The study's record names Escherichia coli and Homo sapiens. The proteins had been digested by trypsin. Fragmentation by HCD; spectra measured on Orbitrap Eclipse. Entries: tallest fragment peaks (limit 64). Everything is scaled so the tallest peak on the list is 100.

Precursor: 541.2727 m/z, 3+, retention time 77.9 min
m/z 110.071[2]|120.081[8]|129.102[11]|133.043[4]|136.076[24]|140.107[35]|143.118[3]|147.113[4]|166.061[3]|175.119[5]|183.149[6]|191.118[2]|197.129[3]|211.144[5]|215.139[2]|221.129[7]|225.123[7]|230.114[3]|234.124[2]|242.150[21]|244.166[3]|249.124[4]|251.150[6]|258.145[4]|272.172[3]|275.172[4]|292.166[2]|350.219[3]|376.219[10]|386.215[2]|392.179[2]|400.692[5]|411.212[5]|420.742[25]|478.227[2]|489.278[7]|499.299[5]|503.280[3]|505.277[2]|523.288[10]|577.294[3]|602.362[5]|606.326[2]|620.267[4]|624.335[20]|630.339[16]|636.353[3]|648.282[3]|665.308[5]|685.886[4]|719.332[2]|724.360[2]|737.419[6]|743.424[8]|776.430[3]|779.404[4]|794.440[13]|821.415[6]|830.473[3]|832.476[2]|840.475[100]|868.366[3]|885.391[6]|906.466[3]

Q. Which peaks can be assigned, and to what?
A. 147.113: y1 +K | 275.172: y2 +Q | 376.219: y3 +T | 523.288: y4 +F | 624.335: y5 +T | 737.419: y6 +L | 794.440: y7 +G | 292.166: b2 +YK | 665.308: b5 +VC(cam)N | 885.391: b7 +YG | 129.102: y1-H2O | 258.145: y2-NH3 | 505.277: y4-H2O | 606.326: y5-H2O | 776.430: y7-H2O | 648.282: b5-NH3 | 868.366: b7-NH3 | 478.227: internal-TFTQ | 120.081: immonium F | 133.043: immonium C(cam) | 136.076: immonium Y

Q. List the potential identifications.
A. YKVC(cam)NYGLTFTQK - near certain

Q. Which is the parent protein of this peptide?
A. Non-selective voltage-gated ion channel VDAC3 (VDAC3, Q9Y277, Homo sapiens), residues 62 to 74.

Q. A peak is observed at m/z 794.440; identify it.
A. The annotation at m/z 794.440 is y7, which stands for the last 7 residues (GLTFTQK), charge 1+.

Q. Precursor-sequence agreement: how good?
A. Taking 541.2729 as the calculated m/z, the error equals -0.5 ppm.